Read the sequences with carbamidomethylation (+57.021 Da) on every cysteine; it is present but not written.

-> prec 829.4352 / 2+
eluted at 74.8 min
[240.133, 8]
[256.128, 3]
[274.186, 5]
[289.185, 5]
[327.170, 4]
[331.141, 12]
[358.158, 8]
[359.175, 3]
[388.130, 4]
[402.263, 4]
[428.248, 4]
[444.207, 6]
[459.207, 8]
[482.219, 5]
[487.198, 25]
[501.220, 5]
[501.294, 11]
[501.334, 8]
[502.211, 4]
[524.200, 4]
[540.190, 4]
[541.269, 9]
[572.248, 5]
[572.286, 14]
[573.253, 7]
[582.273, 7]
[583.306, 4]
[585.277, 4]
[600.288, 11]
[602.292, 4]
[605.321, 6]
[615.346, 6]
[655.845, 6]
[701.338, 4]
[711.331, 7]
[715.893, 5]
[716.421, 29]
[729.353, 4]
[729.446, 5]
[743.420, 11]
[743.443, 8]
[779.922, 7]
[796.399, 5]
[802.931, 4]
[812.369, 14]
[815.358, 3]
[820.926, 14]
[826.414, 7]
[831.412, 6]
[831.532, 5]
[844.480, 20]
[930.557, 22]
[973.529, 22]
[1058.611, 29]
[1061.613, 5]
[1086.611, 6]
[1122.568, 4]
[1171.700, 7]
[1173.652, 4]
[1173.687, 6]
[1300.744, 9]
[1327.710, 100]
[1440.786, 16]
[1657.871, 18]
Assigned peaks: 274.186 (y2) | 743.443 (y6) | 844.480 (y7) | 973.529 (y8) | 1086.611 (y9) | 1173.652 (y10) | 1327.710 (y12) | 1440.786 (y13) | 331.141 (b3) | 572.248 (b6) | 655.845 (y12-NH3^2+) | 820.926 (prec-NH3^2+)
Call: GCLPGSLETLQLDVR
ID confidence: highly likely, 90%
Modified residues: only the fixed ones | Elemental formula: C70H120N20O24S | Theoretical neutral mass: 1656.8505 Da | Share of listed intensity explained: 34% | Bonds covered: 8 of 14 | Neutral mass: 1656.856 Da | Order taken from the database: G1-C2, P4-G5, L10-D13, V14-R15
Apparently also in the isolation window: VEEEIQTLSQVLAAK/2 at m/z 829.44, with 289.185 (y3) | 358.158 (b3) | 487.198 (b4) | 501.334 (y5) | 600.288 (b5) | 930.557 (y9) | 1058.611 (y10) | 1171.700 (y11) | 1300.744 (y12)

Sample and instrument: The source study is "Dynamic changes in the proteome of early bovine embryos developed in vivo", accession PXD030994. Sample organism: Bos taurus. Sample details: strain: Holstein (donor dams); material: pooled embryos; setting: developed in vivo; time: blastocyst. Protease used: trypsin. What were the spectra measured on? timsTOF Pro.